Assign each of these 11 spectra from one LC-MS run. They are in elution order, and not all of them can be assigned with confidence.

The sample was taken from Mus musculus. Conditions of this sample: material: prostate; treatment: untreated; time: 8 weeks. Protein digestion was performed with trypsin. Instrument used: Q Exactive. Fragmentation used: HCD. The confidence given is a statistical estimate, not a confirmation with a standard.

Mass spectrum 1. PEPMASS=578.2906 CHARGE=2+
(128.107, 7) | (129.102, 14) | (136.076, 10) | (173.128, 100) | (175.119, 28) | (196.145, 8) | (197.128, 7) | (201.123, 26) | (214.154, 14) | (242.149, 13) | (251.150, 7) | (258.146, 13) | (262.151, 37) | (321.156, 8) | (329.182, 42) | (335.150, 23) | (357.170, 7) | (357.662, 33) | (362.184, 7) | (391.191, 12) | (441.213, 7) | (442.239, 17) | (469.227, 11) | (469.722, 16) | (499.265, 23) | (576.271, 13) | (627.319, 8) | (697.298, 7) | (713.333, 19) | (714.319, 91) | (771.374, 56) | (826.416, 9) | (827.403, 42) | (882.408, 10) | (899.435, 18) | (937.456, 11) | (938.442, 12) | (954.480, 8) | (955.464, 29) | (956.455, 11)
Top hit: TVQIHGQ(+0.98)ESR
Confidence: 0.45
Lower-ranked matches: none
Ions assigned:
(128.107, 7) <n/a> | (129.102, 14) <n/a> | (136.076, 10) <n/a> | (173.128, 100) <a2> | (175.119, 28) <y1> | (196.145, 8) <n/a> | (197.128, 7) <n/a> | (201.123, 26) <b2> | (214.154, 14) <internal-QI-CO> | (242.149, 13) <internal-QI> | (251.150, 7) <internal-IH> | (258.146, 13) <n/a> | (262.151, 37) <y2> | (321.156, 8) <n/a> | (329.182, 42) <b3> | (335.150, 23) <n/a> | (357.170, 7) <n/a> | (357.662, 33) <y6++> | (362.184, 7) <n/a> | (391.191, 12) <y3> | (441.213, 7) <n/a> | (442.239, 17) <n/a> | (469.227, 11) <y8-H2O++> | (469.722, 16) <y8-NH3++> | (499.265, 23) <n/a> | (576.271, 13) <n/a> | (627.319, 8) <n/a> | (697.298, 7) <n/a> | (713.333, 19) <n/a> | (714.319, 91) <y6> | (771.374, 56) <n/a> | (826.416, 9) <n/a> | (827.403, 42) <y7> | (882.408, 10) <n/a> | (899.435, 18) <n/a> | (937.456, 11) <y8-H2O> | (938.442, 12) <n/a> | (954.480, 8) <n/a> | (955.464, 29) <y8> | (956.455, 11) <n/a>

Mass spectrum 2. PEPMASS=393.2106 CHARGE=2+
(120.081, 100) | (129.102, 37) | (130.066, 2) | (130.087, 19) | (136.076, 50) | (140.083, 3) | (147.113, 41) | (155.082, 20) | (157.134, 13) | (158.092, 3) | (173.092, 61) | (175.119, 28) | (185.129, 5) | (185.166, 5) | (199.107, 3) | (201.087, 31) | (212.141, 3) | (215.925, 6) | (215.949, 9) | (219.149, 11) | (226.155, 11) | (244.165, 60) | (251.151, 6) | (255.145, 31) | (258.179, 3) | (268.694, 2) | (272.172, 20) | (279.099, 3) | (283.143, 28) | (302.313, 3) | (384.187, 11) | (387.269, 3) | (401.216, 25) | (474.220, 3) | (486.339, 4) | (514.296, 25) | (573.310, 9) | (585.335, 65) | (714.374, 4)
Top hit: unknown

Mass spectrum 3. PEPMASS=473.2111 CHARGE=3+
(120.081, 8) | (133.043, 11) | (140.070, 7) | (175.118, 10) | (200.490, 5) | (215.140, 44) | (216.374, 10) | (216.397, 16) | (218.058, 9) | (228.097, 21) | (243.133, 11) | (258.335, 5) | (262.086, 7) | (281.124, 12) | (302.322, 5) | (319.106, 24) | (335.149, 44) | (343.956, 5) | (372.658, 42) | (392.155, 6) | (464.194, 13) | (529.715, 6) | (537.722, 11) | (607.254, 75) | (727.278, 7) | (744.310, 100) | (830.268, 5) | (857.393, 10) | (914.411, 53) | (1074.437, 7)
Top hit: IETC(+57.02)GIHE(+14.02)EC(+57.02)R
Confidence: 0.85
Lower-ranked matches: none
Precursor mass error: -0.8 ppm; From protein: Mucin-2 (Fcgbpl1, E9PVG8)
Ions assigned:
(120.081, 8) <n/a> | (133.043, 11) <imm C(cam)> | (140.070, 7) <n/a> | (175.118, 10) <y1> | (200.490, 5) <n/a> | (215.140, 44) <a2> | (216.374, 10) <n/a> | (216.397, 16) <n/a> | (218.058, 9) <internal-C(+57.02)G> | (228.097, 21) <n/a> | (243.133, 11) <b2> | (258.335, 5) <n/a> | (262.086, 7) <internal-TC(+57.02)> | (281.124, 12) <internal-HE(+14.02)> | (302.322, 5) <n/a> | (319.106, 24) <internal-TC(+57.02)G> | (335.149, 44) <y2> | (343.956, 5) <n/a> | (372.658, 42) <y5++> | (392.155, 6) <n/a> | (464.194, 13) <y3> | (529.715, 6) <n/a> | (537.722, 11) <y8++> | (607.254, 75) <y4> | (727.278, 7) <y5-NH3> | (744.310, 100) <y5> | (830.268, 5) <n/a> | (857.393, 10) <y6> | (914.411, 53) <y7> | (1074.437, 7) <y8>

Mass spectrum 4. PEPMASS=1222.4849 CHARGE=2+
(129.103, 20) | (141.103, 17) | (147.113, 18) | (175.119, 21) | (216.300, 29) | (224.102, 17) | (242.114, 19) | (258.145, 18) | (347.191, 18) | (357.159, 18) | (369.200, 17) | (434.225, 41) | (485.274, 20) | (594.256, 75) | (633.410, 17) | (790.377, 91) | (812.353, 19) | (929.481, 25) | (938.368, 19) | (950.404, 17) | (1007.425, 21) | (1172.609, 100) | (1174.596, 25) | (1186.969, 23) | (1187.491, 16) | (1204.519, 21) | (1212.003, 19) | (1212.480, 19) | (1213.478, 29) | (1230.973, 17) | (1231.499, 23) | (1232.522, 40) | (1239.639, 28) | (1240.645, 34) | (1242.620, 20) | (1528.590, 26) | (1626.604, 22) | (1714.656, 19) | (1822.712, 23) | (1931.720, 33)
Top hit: APGSSLGC(+57.02)GEGC(+57.02)GPQGC(+57.02)PVC(+57.02)SAEK and a sodium ion in place of a proton (+21.982 Da), position not fixed by the fragments
Confidence: 0.90
Lower-ranked matches: none
From protein: Mucin-2 (Fcgbpl1, E9PVG8)
Ions assigned:
(129.103, 20) <y1-H2O> | (141.103, 17) <a2> | (147.113, 18) <y1> | (175.119, 21) <n/a> | (216.300, 29) <n/a> | (224.102, 17) <internal-PGS-H2O> | (242.114, 19) <internal-PGS> | (258.145, 18) <y2-H2O> | (347.191, 18) <y3> | (357.159, 18) <internal-C(+57.02)PV> | (369.200, 17) <n/a> | (434.225, 41) <y4> | (485.274, 20) <n/a> | (594.256, 75) <y5> | (633.410, 17) <n/a> | (790.377, 91) <y7> | (812.353, 19) <n/a> | (929.481, 25) <n/a> | (938.368, 19) <b10> | (950.404, 17) <y8> | (1007.425, 21) <y9> | (1172.609, 100) <n/a> | (1174.596, 25) <n/a> | (1186.969, 23) <y23++> | (1187.491, 16) <n/a> | (1204.519, 21) <n/a> | (1212.003, 19) <n/a> | (1212.480, 19) <n/a> | (1213.478, 29) <prec-H2O++> | (1230.973, 17) <n/a> | (1231.499, 23) <n/a> | (1232.522, 40) <y11> | (1239.639, 28) <n/a> | (1240.645, 34) <n/a> | (1242.620, 20) <n/a> | (1528.590, 26) <n/a> | (1626.604, 22) <n/a> | (1714.656, 19) <y16> | (1822.712, 23) <n/a> | (1931.720, 33) <y18>

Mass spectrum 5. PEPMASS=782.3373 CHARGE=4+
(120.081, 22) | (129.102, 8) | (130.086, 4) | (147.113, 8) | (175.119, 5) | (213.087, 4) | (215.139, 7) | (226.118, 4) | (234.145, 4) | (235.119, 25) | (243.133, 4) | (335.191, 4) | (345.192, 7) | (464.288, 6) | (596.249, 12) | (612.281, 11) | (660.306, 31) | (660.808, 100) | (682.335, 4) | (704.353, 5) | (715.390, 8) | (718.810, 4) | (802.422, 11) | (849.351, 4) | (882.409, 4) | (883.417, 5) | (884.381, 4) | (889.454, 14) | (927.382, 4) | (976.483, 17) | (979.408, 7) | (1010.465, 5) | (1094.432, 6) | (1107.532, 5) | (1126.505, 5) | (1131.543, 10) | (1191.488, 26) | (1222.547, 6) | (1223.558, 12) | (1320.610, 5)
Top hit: HPSSISSESFHEESSSSSEMSSSGGHFGLK at M+1
Confidence: 0.90
Lower-ranked matches: none
From protein: Seminal vesicle secretory protein 5 (Svs5, P30933)
Ions assigned:
(120.081, 22) <imm F> | (129.102, 8) <y1-H2O> | (130.086, 4) <y1-NH3> | (147.113, 8) <y1> | (175.119, 5) <n/a> | (213.087, 4) <n/a> | (215.139, 7) <n/a> | (226.118, 4) <n/a> | (234.145, 4) <n/a> | (235.119, 25) <b2> | (243.133, 4) <n/a> | (335.191, 4) <n/a> | (345.192, 7) <n/a> | (464.288, 6) <y4> | (596.249, 12) <n/a> | (612.281, 11) <n/a> | (660.306, 31) <n/a> | (660.808, 100) <n/a> | (682.335, 4) <n/a> | (704.353, 5) <n/a> | (715.390, 8) <y7> | (718.810, 4) <b13-H2O++> | (802.422, 11) <y8> | (849.351, 4) <b16-H2O++> | (882.409, 4) <n/a> | (883.417, 5) <n/a> | (884.381, 4) <n/a> | (889.454, 14) <y9> | (927.382, 4) <n/a> | (976.483, 17) <y10> | (979.408, 7) <n/a> | (1010.465, 5) <n/a> | (1094.432, 6) <n/a> | (1107.532, 5) <y11> | (1126.505, 5) <n/a> | (1131.543, 10) <n/a> | (1191.488, 26) <n/a> | (1222.547, 6) <n/a> | (1223.558, 12) <n/a> | (1320.610, 5) <n/a>

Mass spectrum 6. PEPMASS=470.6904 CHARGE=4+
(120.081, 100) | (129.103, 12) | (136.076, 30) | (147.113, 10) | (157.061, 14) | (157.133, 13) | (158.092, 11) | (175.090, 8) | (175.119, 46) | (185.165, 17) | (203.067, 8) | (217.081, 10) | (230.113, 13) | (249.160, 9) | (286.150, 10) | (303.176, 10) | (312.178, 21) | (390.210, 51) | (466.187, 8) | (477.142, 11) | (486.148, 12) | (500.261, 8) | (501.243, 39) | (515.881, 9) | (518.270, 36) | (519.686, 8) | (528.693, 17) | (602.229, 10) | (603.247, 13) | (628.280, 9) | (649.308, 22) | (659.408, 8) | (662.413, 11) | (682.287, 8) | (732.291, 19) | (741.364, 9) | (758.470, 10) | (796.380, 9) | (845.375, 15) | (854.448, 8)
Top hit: GGSDEAAEESLFMQSQR + a calcium ion in place of two protons (+37.947 Da) (site open)
Confidence: 0.40
Lower-ranked matches: none
Ions assigned:
(120.081, 100) <imm F> | (129.103, 12) <n/a> | (136.076, 30) <n/a> | (147.113, 10) <n/a> | (157.061, 14) <n/a> | (157.133, 13) <n/a> | (158.092, 11) <y1-NH3> | (175.090, 8) <n/a> | (175.119, 46) <y1> | (185.165, 17) <n/a> | (203.067, 8) <internal-SD> | (217.081, 10) <n/a> | (230.113, 13) <n/a> | (249.160, 9) <n/a> | (286.150, 10) <y2-NH3> | (303.176, 10) <y2> | (312.178, 21) <n/a> | (390.210, 51) <y3> | (466.187, 8) <prec-H2O++++> | (477.142, 11) <n/a> | (486.148, 12) <n/a> | (500.261, 8) <y4-H2O> | (501.243, 39) <y4-NH3> | (515.881, 9) <n/a> | (518.270, 36) <y4> | (519.686, 8) <n/a> | (528.693, 17) <n/a> | (602.229, 10) <n/a> | (603.247, 13) <n/a> | (628.280, 9) <n/a> | (649.308, 22) <y5> | (659.408, 8) <n/a> | (662.413, 11) <n/a> | (682.287, 8) <y11++> | (732.291, 19) <n/a> | (741.364, 9) <n/a> | (758.470, 10) <n/a> | (796.380, 9) <y6> | (845.375, 15) <n/a> | (854.448, 8) <n/a>

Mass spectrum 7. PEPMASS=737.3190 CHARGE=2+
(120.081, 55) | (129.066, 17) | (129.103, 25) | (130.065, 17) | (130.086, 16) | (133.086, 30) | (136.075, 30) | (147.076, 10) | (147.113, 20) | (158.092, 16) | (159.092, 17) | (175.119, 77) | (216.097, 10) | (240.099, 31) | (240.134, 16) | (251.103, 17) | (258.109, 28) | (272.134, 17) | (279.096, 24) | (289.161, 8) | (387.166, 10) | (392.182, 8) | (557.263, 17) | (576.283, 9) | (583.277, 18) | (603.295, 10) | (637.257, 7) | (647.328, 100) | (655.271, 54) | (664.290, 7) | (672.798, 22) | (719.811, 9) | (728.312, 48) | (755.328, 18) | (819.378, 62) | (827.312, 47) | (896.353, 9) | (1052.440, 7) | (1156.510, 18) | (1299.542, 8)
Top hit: EQFLDGDAWTNR, carrying a sodium ion in place of a proton (+21.982 Da) at an undetermined site
Confidence: 0.90
Lower-ranked matches: none
From protein: Calreticulin (Calr, P14211)
Ions assigned:
(120.081, 55) <imm F> | (129.066, 17) <n/a> | (129.103, 25) <n/a> | (130.065, 17) <n/a> | (130.086, 16) <n/a> | (133.086, 30) <n/a> | (136.075, 30) <n/a> | (147.076, 10) <n/a> | (147.113, 20) <n/a> | (158.092, 16) <y1-NH3> | (159.092, 17) <imm W> | (175.119, 77) <y1> | (216.097, 10) <internal-TN> | (240.099, 31) <b2-H2O> | (240.134, 16) <n/a> | (251.103, 17) <n/a> | (258.109, 28) <b2> | (272.134, 17) <y2-NH3> | (279.096, 24) <n/a> | (289.161, 8) <y2> | (387.166, 10) <b3-H2O> | (392.182, 8) <n/a> | (557.263, 17) <n/a> | (576.283, 9) <y4> | (583.277, 18) <n/a> | (603.295, 10) <n/a> | (637.257, 7) <b5-H2O> | (647.328, 100) <y5> | (655.271, 54) <b5> | (664.290, 7) <y11-NH3++> | (672.798, 22) <y11++> | (719.811, 9) <n/a> | (728.312, 48) <prec-H2O++> | (755.328, 18) <n/a> | (819.378, 62) <y7> | (827.312, 47) <b7> | (896.353, 9) <n/a> | (1052.440, 7) <y9-NH3> | (1156.510, 18) <n/a> | (1299.542, 8) <b11>

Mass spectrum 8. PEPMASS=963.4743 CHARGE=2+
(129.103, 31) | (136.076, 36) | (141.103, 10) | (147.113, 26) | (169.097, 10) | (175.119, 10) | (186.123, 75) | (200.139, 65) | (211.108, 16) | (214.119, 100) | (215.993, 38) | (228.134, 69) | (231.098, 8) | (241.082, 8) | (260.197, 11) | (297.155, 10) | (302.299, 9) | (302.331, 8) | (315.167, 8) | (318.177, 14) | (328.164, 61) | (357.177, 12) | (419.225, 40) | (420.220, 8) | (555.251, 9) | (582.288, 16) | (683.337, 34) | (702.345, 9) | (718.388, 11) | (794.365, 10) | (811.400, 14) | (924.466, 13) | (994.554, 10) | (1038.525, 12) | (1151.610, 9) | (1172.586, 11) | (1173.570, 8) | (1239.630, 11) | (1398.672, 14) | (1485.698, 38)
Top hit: NVNISC(+57.02)SLNLQTYTGNK
Confidence: 0.99
Lower-ranked matches: none
Precursor mass error: +1.4 ppm; From protein: Protein-glutamine gamma-glutamyltransferase 4 (Tgm4, Q8BZH1)
Ions assigned:
(129.103, 31) <y1-H2O> | (136.076, 36) <imm Y> | (141.103, 10) <n/a> | (147.113, 26) <y1> | (169.097, 10) <n/a> | (175.119, 10) <n/a> | (186.123, 75) <a2> | (200.139, 65) <internal-NI-CO> | (211.108, 16) <n/a> | (214.119, 100) <b2> | (215.993, 38) <n/a> | (228.134, 69) <internal-NI> | (231.098, 8) <n/a> | (241.082, 8) <n/a> | (260.197, 11) <n/a> | (297.155, 10) <internal-NIS-H2O> | (302.299, 9) <n/a> | (302.331, 8) <n/a> | (315.167, 8) <internal-NIS> | (318.177, 14) <y3> | (328.164, 61) <b3> | (357.177, 12) <n/a> | (419.225, 40) <y4> | (420.220, 8) <n/a> | (555.251, 9) <n/a> | (582.288, 16) <y5> | (683.337, 34) <y6> | (702.345, 9) <n/a> | (718.388, 11) <n/a> | (794.365, 10) <y7-NH3> | (811.400, 14) <y7> | (924.466, 13) <y8> | (994.554, 10) <n/a> | (1038.525, 12) <y9> | (1151.610, 9) <y10> | (1172.586, 11) <n/a> | (1173.570, 8) <n/a> | (1239.630, 11) <n/a> | (1398.672, 14) <y12> | (1485.698, 38) <y13>

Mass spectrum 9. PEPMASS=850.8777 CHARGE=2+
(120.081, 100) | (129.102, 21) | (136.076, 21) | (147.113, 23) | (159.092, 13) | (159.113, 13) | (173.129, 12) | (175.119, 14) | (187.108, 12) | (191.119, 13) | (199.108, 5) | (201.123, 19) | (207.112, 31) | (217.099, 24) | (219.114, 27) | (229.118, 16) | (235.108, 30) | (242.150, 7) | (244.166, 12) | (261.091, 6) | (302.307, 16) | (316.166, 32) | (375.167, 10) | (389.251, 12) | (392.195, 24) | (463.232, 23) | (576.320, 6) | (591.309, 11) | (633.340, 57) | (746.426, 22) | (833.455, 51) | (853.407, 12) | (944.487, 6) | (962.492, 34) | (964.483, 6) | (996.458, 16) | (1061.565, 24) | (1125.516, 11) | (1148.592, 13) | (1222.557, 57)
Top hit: FAMEPEE(+14.02)FDSDTLR
Confidence: 0.85
Lower-ranked matches: none
Precursor mass error: +0.5 ppm; From protein: Protein disulfide-isomerase A4 (Pdia4, P08003)
Ions assigned:
(120.081, 100) <imm F> | (129.102, 21) <n/a> | (136.076, 21) <n/a> | (147.113, 23) <n/a> | (159.092, 13) <n/a> | (159.113, 13) <n/a> | (173.129, 12) <n/a> | (175.119, 14) <y1> | (187.108, 12) <n/a> | (191.119, 13) <a2> | (199.108, 5) <n/a> | (201.123, 19) <n/a> | (207.112, 31) <n/a> | (217.099, 24) <n/a> | (219.114, 27) <b2> | (229.118, 16) <n/a> | (235.108, 30) <n/a> | (242.150, 7) <n/a> | (244.166, 12) <n/a> | (261.091, 6) <n/a> | (302.307, 16) <n/a> | (316.166, 32) <n/a> | (375.167, 10) <n/a> | (389.251, 12) <y3> | (392.195, 24) <n/a> | (463.232, 23) <n/a> | (576.320, 6) <n/a> | (591.309, 11) <y5> | (633.340, 57) <n/a> | (746.426, 22) <n/a> | (833.455, 51) <n/a> | (853.407, 12) <y7> | (944.487, 6) <n/a> | (962.492, 34) <n/a> | (964.483, 6) <n/a> | (996.458, 16) <y8> | (1061.565, 24) <n/a> | (1125.516, 11) <y9> | (1148.592, 13) <n/a> | (1222.557, 57) <y10>

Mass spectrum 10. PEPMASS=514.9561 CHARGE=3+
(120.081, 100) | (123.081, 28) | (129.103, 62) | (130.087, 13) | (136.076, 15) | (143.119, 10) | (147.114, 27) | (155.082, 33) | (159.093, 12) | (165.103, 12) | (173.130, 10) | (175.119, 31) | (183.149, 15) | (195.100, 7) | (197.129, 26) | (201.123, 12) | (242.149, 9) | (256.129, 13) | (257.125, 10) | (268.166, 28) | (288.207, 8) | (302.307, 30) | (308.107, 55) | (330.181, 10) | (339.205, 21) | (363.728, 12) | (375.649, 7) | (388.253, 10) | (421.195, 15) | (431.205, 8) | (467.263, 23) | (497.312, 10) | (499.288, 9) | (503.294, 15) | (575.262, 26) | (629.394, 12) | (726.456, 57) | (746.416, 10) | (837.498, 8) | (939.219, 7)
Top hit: FC(+57.02)IPGLQPLQQLK at M+1
Confidence: 0.99
Lower-ranked matches: none
From protein: WAP four-disulfide core domain protein 3 (Wfdc3, Q14AE4)
Ions assigned:
(120.081, 100) <imm F> | (123.081, 28) <n/a> | (129.103, 62) <y1-H2O> | (130.087, 13) <y1-NH3> | (136.076, 15) <n/a> | (143.119, 10) <n/a> | (147.114, 27) <y1> | (155.082, 33) <internal-PG> | (159.093, 12) <n/a> | (165.103, 12) <n/a> | (173.130, 10) <n/a> | (175.119, 31) <n/a> | (183.149, 15) <n/a> | (195.100, 7) <n/a> | (197.129, 26) <n/a> | (201.123, 12) <n/a> | (242.149, 9) <internal-LQ> | (256.129, 13) <n/a> | (257.125, 10) <internal-QQ> | (268.166, 28) <internal-IPG> | (288.207, 8) <n/a> | (302.307, 30) <n/a> | (308.107, 55) <b2> | (330.181, 10) <n/a> | (339.205, 21) <internal-LQP> | (363.728, 12) <y6++> | (375.649, 7) <n/a> | (388.253, 10) <y3> | (421.195, 15) <b3> | (431.205, 8) <n/a> | (467.263, 23) <internal-QPLQ> | (497.312, 10) <n/a> | (499.288, 9) <y4-NH3> | (503.294, 15) <n/a> | (575.262, 26) <b5> | (629.394, 12) <y5> | (726.456, 57) <y6> | (746.416, 10) <n/a> | (837.498, 8) <y7-NH3> | (939.219, 7) <n/a>

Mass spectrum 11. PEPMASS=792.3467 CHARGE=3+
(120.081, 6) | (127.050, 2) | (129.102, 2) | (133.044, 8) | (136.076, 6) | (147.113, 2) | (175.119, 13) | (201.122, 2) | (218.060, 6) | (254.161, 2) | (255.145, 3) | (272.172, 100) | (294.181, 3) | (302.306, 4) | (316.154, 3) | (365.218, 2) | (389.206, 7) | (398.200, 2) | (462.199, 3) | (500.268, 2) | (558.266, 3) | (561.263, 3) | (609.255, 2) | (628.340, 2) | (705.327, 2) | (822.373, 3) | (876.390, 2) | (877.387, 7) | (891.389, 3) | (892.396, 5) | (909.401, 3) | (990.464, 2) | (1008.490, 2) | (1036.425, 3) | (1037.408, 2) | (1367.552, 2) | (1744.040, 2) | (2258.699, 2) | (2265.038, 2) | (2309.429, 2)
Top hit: VPSNYFNSVC(+57.02)GLC(+57.02)GN(+0.98)FNGDPR
Confidence: 0.85
Lower-ranked matches: VPSNYFNSVC(+57.02)GLC(+57.02)GNFNGDPR at M+1 (0.10)
The extra dalton could be deamidation or an isotope peak.
Precursor mass error: +3.2 ppm; From protein: Mucin-2 (Fcgbpl1, E9PVG8)
Ions assigned for the first candidate:
(120.081, 6) <imm F> | (127.050, 2) <n/a> | (129.102, 2) <n/a> | (133.044, 8) <imm C(cam)> | (136.076, 6) <imm Y> | (147.113, 2) <n/a> | (175.119, 13) <y1> | (201.122, 2) <n/a> | (218.060, 6) <internal-C(+57.02)G> | (254.161, 2) <y2-H2O> | (255.145, 3) <y2-NH3> | (272.172, 100) <y2> | (294.181, 3) <n/a> | (302.306, 4) <n/a> | (316.154, 3) <n/a> | (365.218, 2) <n/a> | (389.206, 7) <n/a> | (398.200, 2) <b4> | (462.199, 3) <internal-PSNY> | (500.268, 2) <n/a> | (558.266, 3) <y5> | (561.263, 3) <b5> | (609.255, 2) <n/a> | (628.340, 2) <n/a> | (705.327, 2) <y6> | (822.373, 3) <b7> | (876.390, 2) <n/a> | (877.387, 7) <y8> | (891.389, 3) <b8-H2O> | (892.396, 5) <b8-NH3> | (909.401, 3) <b8> | (990.464, 2) <b9-H2O> | (1008.490, 2) <b9> | (1036.425, 3) <n/a> | (1037.408, 2) <y9> | (1367.552, 2) <y12> | (1744.040, 2) <n/a> | (2258.699, 2) <n/a> | (2265.038, 2) <n/a> | (2309.429, 2) <n/a>